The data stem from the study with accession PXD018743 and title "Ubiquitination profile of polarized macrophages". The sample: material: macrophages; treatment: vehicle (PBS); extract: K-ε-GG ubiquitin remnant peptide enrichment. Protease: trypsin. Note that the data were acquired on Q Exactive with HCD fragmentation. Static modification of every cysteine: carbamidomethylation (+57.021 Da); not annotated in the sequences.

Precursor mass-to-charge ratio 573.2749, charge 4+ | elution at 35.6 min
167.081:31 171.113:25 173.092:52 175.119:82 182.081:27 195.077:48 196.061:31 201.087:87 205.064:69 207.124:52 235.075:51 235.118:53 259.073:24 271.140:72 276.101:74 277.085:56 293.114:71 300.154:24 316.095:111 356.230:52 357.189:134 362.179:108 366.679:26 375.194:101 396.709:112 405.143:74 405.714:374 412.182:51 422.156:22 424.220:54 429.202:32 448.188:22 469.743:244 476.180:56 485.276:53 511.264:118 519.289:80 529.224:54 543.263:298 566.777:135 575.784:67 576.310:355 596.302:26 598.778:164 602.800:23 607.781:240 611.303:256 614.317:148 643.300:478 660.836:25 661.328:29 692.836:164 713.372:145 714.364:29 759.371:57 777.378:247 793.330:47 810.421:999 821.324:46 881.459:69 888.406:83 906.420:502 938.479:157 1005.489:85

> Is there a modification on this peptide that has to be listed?
Yes, specifically a diglycine remnant of ubiquitin on K2 and oxidation on M10.

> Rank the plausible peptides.
IK[GG]EEYEVAEM[Oxidation]GAPHGSASVR
Certainty: near certain
Also possible: nothing close

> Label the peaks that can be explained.
- 810.421: y(8)
- 906.420: b(6)
- 643.300: y(13) 2+
- 405.714: y(8) 2+
- 576.310: y(6)
- 543.263: y(11) 2+
- 611.303: y(13)-CH4SO 2+
- 777.378: b(5)
- 469.743: y(10) 2+
- 607.781: y(12) 2+
- 692.836: y(14) 2+
- 598.778: y(12)-H2O 2+
- 938.479: y(10)
- 614.317: b(4)
- 713.372: y(7)
- 357.189: y(7) 2+
- 511.264: y(11)-CH4SO 2+
- 396.709: y(8)-H2O 2+
- 201.087: int AE
- 1005.489: b(7)
- 888.406: b(6)-H2O
- 175.119: y(1)
- 519.289: y(5)
- 276.101: int M[Oxidation]GA
- 405.143: int AEM[Oxidation]G
- 293.114: int EY
- 205.064: int M[Oxidation]G
- 881.459: y(9)
- 575.784: y(12)-CH4SO 2+
- 759.371: b(5)-H2O
- 277.085: int EM[Oxidation]
- 235.118: int PH
- 485.276: b(3)
- 356.230: b(2)
- 173.092: int AE-CO
- 207.124: int PH-CO
- 429.202: y(13) 3+
- 596.302: b(4)-H2O
- 171.113: int VA
- 660.836: y(14)-CH4SO 2+
- 300.154: int EVA
- 259.073: int EM[Oxidation]-H2O
- 422.156: int EEY

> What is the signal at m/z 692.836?
The peak at m/z 692.836 is the ion y(14) 2+, which here means the last 14 residues (VAEMGAPHGSASVR), charge 2+.

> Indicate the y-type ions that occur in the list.
y1, y5, y6, y7, y8, y9, y10, y11, y12, y13 and y14.

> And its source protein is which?
Interferon-induced transmembrane protein 3 (Ifitm3, Q9CQW9), residues 23 to 42.

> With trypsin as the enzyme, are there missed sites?
Count: 0.